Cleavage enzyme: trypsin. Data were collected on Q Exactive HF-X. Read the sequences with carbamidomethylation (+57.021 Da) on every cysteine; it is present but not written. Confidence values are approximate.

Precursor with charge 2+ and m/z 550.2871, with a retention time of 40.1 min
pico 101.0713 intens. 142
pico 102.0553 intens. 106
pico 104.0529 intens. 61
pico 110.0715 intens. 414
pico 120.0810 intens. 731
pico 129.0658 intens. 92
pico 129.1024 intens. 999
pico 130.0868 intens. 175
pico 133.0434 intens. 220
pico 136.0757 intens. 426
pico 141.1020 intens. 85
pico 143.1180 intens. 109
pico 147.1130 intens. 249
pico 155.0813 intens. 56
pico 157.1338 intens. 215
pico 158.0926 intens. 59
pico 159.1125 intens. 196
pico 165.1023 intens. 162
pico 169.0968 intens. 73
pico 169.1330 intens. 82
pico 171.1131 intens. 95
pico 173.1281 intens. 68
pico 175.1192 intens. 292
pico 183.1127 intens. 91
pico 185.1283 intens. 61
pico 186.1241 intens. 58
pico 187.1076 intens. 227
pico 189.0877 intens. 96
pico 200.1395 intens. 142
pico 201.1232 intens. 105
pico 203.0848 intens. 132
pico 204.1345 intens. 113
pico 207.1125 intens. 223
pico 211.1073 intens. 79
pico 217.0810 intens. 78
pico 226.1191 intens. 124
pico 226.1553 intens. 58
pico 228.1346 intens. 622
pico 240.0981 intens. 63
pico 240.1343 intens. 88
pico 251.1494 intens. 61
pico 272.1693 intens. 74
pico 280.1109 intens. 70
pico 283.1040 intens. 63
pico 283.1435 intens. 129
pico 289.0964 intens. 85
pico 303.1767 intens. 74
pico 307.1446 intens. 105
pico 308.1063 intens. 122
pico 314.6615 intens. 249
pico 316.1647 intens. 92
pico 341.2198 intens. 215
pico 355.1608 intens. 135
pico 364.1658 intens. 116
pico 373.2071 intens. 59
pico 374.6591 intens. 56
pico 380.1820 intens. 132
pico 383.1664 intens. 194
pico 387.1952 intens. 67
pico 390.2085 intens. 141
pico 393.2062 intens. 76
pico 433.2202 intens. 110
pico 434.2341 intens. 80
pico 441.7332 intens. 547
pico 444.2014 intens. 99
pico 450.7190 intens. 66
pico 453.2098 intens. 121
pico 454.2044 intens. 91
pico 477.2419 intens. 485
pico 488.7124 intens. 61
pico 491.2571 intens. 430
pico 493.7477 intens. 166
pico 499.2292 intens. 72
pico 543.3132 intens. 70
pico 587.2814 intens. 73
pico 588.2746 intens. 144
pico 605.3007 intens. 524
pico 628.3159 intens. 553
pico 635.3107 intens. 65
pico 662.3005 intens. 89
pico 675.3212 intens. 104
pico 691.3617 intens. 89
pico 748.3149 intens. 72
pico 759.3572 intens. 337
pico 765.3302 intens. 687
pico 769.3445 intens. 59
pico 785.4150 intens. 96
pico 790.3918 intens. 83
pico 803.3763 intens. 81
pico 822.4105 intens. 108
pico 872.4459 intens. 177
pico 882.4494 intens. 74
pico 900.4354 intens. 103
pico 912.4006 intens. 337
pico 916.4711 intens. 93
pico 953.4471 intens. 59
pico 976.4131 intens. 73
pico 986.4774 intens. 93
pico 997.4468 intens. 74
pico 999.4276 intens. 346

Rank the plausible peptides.
INLMHGSATR, 99%

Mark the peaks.
175.1192 [y1], 434.2341 [y4], 491.2571 [y5], 628.3159 [y6], 314.6615 [y6++], 759.3572 [y7], 380.1820 [y7++], 872.4459 [y8], 986.4774 [y9], 493.7477 [y9++], 228.1346 [b2], 341.2198 [b3], 158.0926 [y1-NH3], 211.1073 [b2-NH3], 200.1395 [a2], 104.0529 [imm. M], 110.0715 [imm. H]